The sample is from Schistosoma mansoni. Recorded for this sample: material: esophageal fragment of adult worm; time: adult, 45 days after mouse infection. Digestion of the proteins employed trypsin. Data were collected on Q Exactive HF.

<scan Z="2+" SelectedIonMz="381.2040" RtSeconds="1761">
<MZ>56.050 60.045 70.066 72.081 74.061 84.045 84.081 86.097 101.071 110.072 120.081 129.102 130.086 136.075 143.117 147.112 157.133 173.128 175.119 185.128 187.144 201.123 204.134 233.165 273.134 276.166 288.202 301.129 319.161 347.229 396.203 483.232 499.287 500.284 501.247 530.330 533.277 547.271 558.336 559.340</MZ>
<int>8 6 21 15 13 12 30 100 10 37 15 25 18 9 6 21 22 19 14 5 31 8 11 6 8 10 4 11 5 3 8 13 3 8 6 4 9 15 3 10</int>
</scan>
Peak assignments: 74.061 = a1, 84.081 = imm. K-NH3, 86.097 = imm. L/I, 129.102 = y1-H2O, 130.086 = y1-NH3, 147.112 = y1, 187.144 = a2, 204.134 = y2, 319.161 = y3, 547.271 = y5
Candidate sequences:
#1 TLDIDGK [0.99]
Calculated mass: 760.3967 Da
Precursor mass error: -4.2 ppm
Matched intensity: 46%
Cleavages seen: 4 of 6
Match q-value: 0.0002
From protein: diphthine methyl ester synthase (A0A3Q0KDI0)
Location: 45-51
Organism: Schistosoma mansoni
Precursor neutral mass: 760.393 Da
Stretches of unproven order: T1-L2, D3-I4